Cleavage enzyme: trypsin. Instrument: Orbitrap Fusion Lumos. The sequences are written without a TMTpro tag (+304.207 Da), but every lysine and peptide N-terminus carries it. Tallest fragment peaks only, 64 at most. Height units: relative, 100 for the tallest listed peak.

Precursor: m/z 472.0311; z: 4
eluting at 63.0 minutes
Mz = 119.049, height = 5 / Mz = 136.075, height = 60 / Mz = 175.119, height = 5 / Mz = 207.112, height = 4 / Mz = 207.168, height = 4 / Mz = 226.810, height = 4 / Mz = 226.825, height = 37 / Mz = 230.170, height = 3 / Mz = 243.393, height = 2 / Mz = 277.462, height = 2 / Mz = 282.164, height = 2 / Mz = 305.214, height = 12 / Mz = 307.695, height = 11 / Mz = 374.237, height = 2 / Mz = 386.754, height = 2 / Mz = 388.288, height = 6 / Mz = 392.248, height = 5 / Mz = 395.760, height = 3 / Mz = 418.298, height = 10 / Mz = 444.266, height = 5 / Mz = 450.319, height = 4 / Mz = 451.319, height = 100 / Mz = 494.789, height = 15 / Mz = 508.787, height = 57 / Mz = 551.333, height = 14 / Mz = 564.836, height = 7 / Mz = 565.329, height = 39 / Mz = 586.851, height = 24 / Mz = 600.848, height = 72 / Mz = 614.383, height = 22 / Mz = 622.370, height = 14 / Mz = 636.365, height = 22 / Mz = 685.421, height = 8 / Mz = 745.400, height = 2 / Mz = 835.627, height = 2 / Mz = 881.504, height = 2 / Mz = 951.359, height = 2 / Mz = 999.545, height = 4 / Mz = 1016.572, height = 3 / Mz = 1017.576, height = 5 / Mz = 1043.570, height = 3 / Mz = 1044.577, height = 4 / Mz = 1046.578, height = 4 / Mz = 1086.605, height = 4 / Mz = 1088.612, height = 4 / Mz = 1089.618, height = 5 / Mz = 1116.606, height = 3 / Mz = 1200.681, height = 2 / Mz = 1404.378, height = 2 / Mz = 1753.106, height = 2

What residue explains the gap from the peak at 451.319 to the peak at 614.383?
The match is tyrosine (Y): gap 163.064, residue mass 163.063.

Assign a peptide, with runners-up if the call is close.
1. LPTRDELAAYK - 99%

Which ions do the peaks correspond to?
{"136.075": "Imm-Y", "305.214": "whole tag", "307.695": "y2++", "386.754": "b4++", "418.298": "b1", "444.266": "b5++", "451.319": "y1", "508.787": "b6++", "565.329": "b7++", "600.848": "b8++", "614.383": "y2", "636.365": "b9++", "685.421": "y3", "999.545": "b6-NH3", "1016.572": "b6", "1200.681": "b8"}

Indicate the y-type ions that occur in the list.
y1, y2 and y3.

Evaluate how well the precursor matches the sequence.
Calculated m/z: 472.0314; error: -0.7 ppm.

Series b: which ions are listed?
b1, b4, b5, b6, b7, b8 and b9.